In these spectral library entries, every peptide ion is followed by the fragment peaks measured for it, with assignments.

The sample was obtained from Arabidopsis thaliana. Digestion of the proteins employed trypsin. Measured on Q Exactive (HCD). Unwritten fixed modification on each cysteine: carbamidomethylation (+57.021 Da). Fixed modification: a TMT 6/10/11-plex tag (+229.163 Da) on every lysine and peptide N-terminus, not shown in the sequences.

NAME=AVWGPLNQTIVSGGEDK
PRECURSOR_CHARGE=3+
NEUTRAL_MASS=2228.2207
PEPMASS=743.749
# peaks
[110.070, 10%]
[120.081, 32%]
[136.076, 39%]
[159.090, 12%] (immonium W)
[173.449, 47%]
[173.468, 7%]
[175.118, 8%]
[186.086, 6%]
[201.122, 14%]
[212.102, 9%]
[229.116, 11%]
[230.170, 44%] (whole tag)
[232.138, 6%]
[247.108, 7%]
[248.180, 25%]
[272.122, 7%]
[293.109, 9%]
[314.202, 7%]
[316.147, 10%]
[343.249, 7%]
[344.231, 12%]
[376.275, 100%] (y1)
[394.706, 11%]
[400.272, 9%] (b2)
[406.613, 7%]
[433.294, 9%]
[447.308, 19%]
[473.320, 9%]
[476.236, 9%]
[485.246, 8%]
[489.356, 17%]
[491.300, 8%] (y2)
[503.280, 8%]
[547.336, 7%]
[562.355, 25%]
[576.358, 7%]
[577.314, 9%]
[586.348, 13%] (b3)
[590.324, 11%]
[590.408, 10%]
[602.336, 10%] (y3-H2O)
[604.331, 12%]
[620.349, 7%] (y3)
[630.365, 8%]
[630.712, 7%]
[643.374, 29%] (b4)
[677.354, 11%] (y4)
[678.363, 15%]
[686.452, 15%]
[687.461, 86%]
[691.383, 24%]
[691.845, 22%]
[702.392, 8%]
[722.728, 11%]
[723.051, 8%]
[725.486, 8%]
[734.386, 25%] (y5)
[747.419, 10%]
[766.424, 7%]
[767.388, 8%]
[767.876, 20%]
[779.403, 11%]
[788.415, 7%]
[790.476, 8%]
[805.427, 8%]
[806.425, 53%]
[821.424, 26%] (y6)
[822.413, 16%]
[834.524, 7%]
[847.466, 7%]
[853.502, 19%] (b6)
[854.517, 7%]
[856.546, 7%]
[858.467, 19%]
[861.444, 6%]
[869.491, 8%]
[878.481, 7%]
[891.541, 17%]
[892.468, 7%]
[906.471, 8%] (y15-H2O(2+))
[918.502, 7%]
[920.489, 26%] (y7)
[921.479, 12%]
[929.503, 16%]
[937.467, 14%]
[952.462, 7%]
[967.549, 10%] (b7)
[969.480, 24%]
[1007.525, 14%]
[1019.602, 6%]
[1068.498, 11%]
[1095.584, 10%]
[1096.568, 6%]
[1098.536, 48%]
[1134.612, 9%] (y9)
[1179.639, 9%] (b9-NH3)
[1197.593, 21%]
[1224.550, 7%]
[1382.681, 7%]
[1657.776, 6%]
$$$$
Estimated confidence: very high

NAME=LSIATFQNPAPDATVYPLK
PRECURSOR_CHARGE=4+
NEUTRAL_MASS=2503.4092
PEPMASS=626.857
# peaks
[120.081, 77%] (immonium F)
[136.075, 34%] (immonium Y)
[169.096, 5%]
[173.092, 21%]
[173.458, 36%]
[175.118, 9%]
[183.148, 5%]
[190.116, 8%]
[211.142, 5%]
[212.102, 4%]
[213.085, 6%]
[230.170, 26%] (whole tag)
[233.126, 8%]
[248.178, 7%]
[261.123, 5%]
[264.650, 4%]
[269.111, 4%]
[284.122, 13%] (int. APD)
[293.709, 18%] (y3(2+))
[329.236, 7%]
[343.253, 7%] (b1)
[344.179, 6%]
[367.162, 19%]
[376.275, 48%] (y1)
[405.698, 5%]
[442.314, 5%]
[445.258, 5%]
[447.307, 7%]
[475.344, 6%]
[489.358, 17%] (y2)
[492.170, 7%]
[523.341, 5%]
[528.328, 6%]
[535.247, 5%]
[541.993, 4%]
[543.365, 8%] (b3)
[545.343, 4%]
[545.839, 6%]
[546.298, 6%]
[548.194, 13%]
[561.270, 8%]
[586.412, 61%] (y3)
[594.378, 5%]
[597.349, 4%]
[605.213, 9%]
[612.423, 5%]
[614.404, 15%] (b4)
[615.370, 10%]
[638.278, 6%]
[661.335, 81%]
[661.924, 5%]
[674.350, 4%]
[677.395, 6%]
[685.440, 5%]
[690.429, 4%]
[691.428, 7%]
[697.441, 9%] (b5-H2O)
[707.465, 5%]
[715.455, 28%] (b5)
[718.472, 4%]
[724.290, 8%]
[729.353, 6%]
[749.476, 23%] (y4)
[752.281, 10%]
[764.417, 5%]
[777.909, 12%]
[780.410, 8%]
[784.521, 6%]
[787.426, 5%]
[801.330, 7%]
[808.402, 100%]
[844.504, 6%] (b6-H2O)
[859.487, 5%]
[862.512, 14%] (b6)
[867.450, 6%]
[871.534, 4%]
[880.374, 5%]
[893.489, 12%]
[898.390, 34%]
[907.498, 5%]
[909.539, 8%]
[921.484, 42%]
[922.505, 13%]
[923.557, 9%]
[924.366, 9%]
[929.514, 7%]
[930.510, 9%]
[931.550, 8%]
[941.399, 11%]
[990.573, 8%] (b7)
[1093.641, 10%]
[1094.673, 20%]
[1095.644, 13%]
[1096.602, 14%]
[1104.635, 17%] (b8)
[1105.613, 10%]
[1181.585, 5%]
[1272.702, 8%] (b10)
[1273.691, 8%]
[1926.987, 4%]
$$$$
Estimated confidence: very high

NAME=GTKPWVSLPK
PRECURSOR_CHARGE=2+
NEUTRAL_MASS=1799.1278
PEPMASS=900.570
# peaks
[100.006, 1%]
[100.061, 9%]
[100.070, 5%]
[100.117, 10%]
[100.125, 5%]
[100.173, 1%]
[100.181, 1%]
[155.126, 2%]
[157.132, 2%]
[159.133, 1%]
[173.149, 1%]
[173.442, 2%]
[173.462, 4%]
[175.118, 1%]
[175.156, 2%]
[176.159, 2%]
[188.159, 2%]
[225.259, 1%]
[229.168, 2%]
[230.170, 47%] (whole tag)
[248.181, 3%]
[287.191, 2%] (b1)
[313.243, 2%]
[376.275, 9%] (y1)
[388.239, 5%] (b2)
[455.317, 2%] (y2-H2O)
[470.245, 1%]
[472.322, 4%]
[473.328, 100%] (y2)
[500.824, 2%]
[514.819, 3%] (b5(2+))
[550.353, 2%]
[564.353, 5%] (b6(2+))
[585.869, 2%]
[586.412, 11%] (y3)
[588.370, 2%]
[593.872, 1%]
[598.862, 4%] (b7-H2O(2+))
[607.370, 1%]
[607.868, 17%] (b7(2+))
[641.410, 2%]
[650.416, 5%]
[655.407, 5%] (b8-H2O(2+))
[664.411, 13%] (b8(2+))
[672.442, 1%]
[673.444, 22%] (y4)
[701.479, 2%]
[706.958, 4%] (y8(2+))
[712.935, 1%] (b9(2+))
[716.499, 2%]
[717.502, 18%] (a3)
[727.498, 4%]
[744.501, 4%]
[745.496, 41%] (b3)
[757.477, 3%] (y9(2+))
[772.513, 7%] (y5)
[813.501, 3%]
[821.520, 1%]
[822.009, 6%]
[842.545, 2%] (b4)
[878.067, 2%]
[878.569, 5%]
[885.563, 1%]
[891.078, 1%]
[891.569, 15%] (p-H2O(2+))
[898.533, 2%]
[940.580, 2%] (y6-H2O)
[958.588, 2%] (y6)
[970.567, 3%]
[973.582, 1%]
[1000.631, 7%] (a5)
[1028.631, 13%] (b5)
[1040.576, 1%]
[1054.644, 2%]
[1055.646, 32%] (y7)
[1057.633, 3%]
[1098.678, 2%]
[1099.697, 8%] (a6)
[1100.716, 3%]
[1126.677, 2%]
[1127.693, 20%] (b6)
[1142.677, 2%]
[1169.676, 2%]
[1170.706, 6%]
[1171.693, 4%]
[1186.729, 2%] (a7)
[1196.720, 5%] (b7-H2O)
[1213.726, 2%]
[1214.727, 25%] (b7)
[1216.723, 1%]
[1298.817, 2%]
[1299.816, 7%] (a8)
[1300.836, 5%]
[1309.799, 7%] (b8-H2O)
[1326.808, 2%]
[1327.813, 31%] (b8)
[1570.958, 3%]
[1571.971, 4%]
[1642.021, 5%]
[1643.005, 10%]
$$$$
Estimated confidence: very high